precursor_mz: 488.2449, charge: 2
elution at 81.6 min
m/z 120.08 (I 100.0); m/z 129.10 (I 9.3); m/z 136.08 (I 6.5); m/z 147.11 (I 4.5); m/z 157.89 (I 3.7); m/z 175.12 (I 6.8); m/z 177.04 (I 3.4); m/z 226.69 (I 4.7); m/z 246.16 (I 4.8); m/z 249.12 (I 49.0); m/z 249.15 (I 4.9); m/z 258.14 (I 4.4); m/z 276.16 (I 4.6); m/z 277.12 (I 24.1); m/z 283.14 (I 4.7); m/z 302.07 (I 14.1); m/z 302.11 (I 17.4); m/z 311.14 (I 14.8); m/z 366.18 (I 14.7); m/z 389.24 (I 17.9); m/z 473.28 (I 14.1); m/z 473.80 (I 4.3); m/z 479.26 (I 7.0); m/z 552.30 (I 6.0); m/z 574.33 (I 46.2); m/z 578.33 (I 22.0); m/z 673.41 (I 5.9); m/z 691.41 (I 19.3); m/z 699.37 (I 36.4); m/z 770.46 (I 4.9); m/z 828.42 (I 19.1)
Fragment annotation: 147.11 y1+ | 276.16 y2+ | 389.24 y3+ | 552.30 y4+ | 699.37 y5+ | 828.42 y6+ | 277.12 b2+ | 129.10 y1-H2O+ | 258.14 y2-H2O+ | 249.12 a2+ | 283.14 internal FY-CO | 311.14 internal FY | 120.08 imm(F) | 136.08 imm(Y)
Shortlist: {"FEFYLEK": 0.99}
Elemental formula: C49H66N8O13; Monoisotopic mass: 974.4749 Da; Bond coverage: 6 of 6; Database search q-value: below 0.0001; Measured neutral mass: 974.475 Da
Looks chimeric with: IDHLVLPVTNIAR (3+), giving 175.12 y1+ | 246.16 y2+ | 366.18 b3+ | 473.28 y4+ | 479.26 b4+ | 574.33 y5+ | 578.33 b5+ | 691.41 b6+

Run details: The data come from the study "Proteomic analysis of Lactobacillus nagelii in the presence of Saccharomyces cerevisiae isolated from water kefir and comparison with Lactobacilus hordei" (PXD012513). Sample conditions: organism: Liquorilactobacillus hordei; strain: TMW 1.1822; material: whole culture cells; treatment: none (single culture); time: 10 hour; medium: water kefir medium. Digestion was done with trypsin. The instrument in this experiment was Q Exactive HF; ions were fragmented by HCD.